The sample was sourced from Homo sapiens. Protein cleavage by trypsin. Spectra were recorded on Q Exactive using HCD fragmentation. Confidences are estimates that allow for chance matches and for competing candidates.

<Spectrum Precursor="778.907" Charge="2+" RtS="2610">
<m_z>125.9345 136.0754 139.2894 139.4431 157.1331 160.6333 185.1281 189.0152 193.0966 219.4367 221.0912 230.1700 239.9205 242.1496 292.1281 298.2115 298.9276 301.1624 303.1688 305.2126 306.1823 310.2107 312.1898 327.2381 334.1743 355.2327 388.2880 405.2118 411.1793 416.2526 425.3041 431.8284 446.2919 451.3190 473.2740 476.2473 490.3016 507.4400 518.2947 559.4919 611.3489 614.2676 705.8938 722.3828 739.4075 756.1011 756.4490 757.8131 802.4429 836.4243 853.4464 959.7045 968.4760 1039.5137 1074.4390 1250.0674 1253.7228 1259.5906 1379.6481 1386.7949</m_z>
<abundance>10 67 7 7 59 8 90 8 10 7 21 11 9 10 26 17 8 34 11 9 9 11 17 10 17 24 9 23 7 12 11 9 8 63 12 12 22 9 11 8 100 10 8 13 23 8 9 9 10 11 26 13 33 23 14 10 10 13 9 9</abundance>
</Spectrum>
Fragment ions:
136.0754 Imm-Y
157.1331 a2
185.1281 b2
193.0966 GY-CO internal
221.0912 GY internal
292.1281 GYA internal
298.2115 b3
305.2126 tag ion
327.2381 a4
334.1743 LGY internal
355.2327 b4
405.2118 LGYA internal
451.3190 y1
490.3016 a5
518.2947 b5
611.3489 y2
722.3828 y3-NH3
739.4075 y3
836.4243 y4-NH3
853.4464 y4
968.4760 y5
1039.5137 y6
1259.5906 y8
Shortlist:
  ALLGYADNQC[Carbamidomethyl]K[TMTpro], 99%
Modifications: carbamidomethylation on C10 and a TMTpro tag on K11; Formula: C61[13C]7H110N16[15N]2O21S; Explained intensity: 65%; Cleavages seen: 9 of 10; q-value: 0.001; Stretches of unproven order: A1-L2